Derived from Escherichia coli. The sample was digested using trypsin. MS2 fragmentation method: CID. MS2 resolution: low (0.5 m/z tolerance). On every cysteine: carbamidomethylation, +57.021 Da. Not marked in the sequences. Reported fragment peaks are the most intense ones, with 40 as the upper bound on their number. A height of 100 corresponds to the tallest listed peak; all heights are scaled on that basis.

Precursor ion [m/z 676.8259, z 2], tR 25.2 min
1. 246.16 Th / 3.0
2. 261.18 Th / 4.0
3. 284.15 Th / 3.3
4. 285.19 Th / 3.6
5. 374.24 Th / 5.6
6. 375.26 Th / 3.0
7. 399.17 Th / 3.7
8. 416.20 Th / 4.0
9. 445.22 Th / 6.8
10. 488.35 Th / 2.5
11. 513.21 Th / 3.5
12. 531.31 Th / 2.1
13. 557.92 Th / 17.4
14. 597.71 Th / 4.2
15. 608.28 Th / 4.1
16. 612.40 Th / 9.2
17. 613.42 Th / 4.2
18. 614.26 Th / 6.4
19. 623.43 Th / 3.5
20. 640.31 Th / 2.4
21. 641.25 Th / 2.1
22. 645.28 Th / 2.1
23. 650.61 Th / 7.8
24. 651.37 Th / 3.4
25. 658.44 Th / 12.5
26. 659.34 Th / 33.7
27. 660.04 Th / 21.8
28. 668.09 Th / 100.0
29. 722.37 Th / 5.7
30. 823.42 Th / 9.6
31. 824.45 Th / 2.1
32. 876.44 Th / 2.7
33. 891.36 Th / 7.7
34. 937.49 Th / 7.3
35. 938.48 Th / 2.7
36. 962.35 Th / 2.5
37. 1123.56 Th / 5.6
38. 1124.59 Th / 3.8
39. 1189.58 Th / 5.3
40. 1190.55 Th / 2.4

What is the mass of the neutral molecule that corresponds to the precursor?
Subtract 1.00728 from the m/z and multiply the result by 2: 1351.637 Da.

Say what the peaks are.
246.16: y2 +VK, 374.24: y3 +Q, 445.22: y4 +A, 608.28: y5 +Y, 722.37: y6 +N, 823.42: y7 +T, 937.49: y8 +N, 1123.56: y10 +DA, 416.20: b4, 399.17: b4-NH3, 513.21: b5-NH3, 614.26: b6-NH3, 891.36: b8-NH3, 962.35: b9-NH3, 1189.58: b11-NH3, 668.09: parent-H2O 2+, 824.45: y7 isotope, 938.48: y8 isotope, 1124.59: y10 isotope, 1190.55: b11-NH3 isotope

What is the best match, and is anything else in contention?
QTDANTNYAQVK
Confidence: 0.99

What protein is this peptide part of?
Uncharacterized protein YgiM (ygiM, P0ADU0), residues 60 to 71.

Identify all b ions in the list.
b4.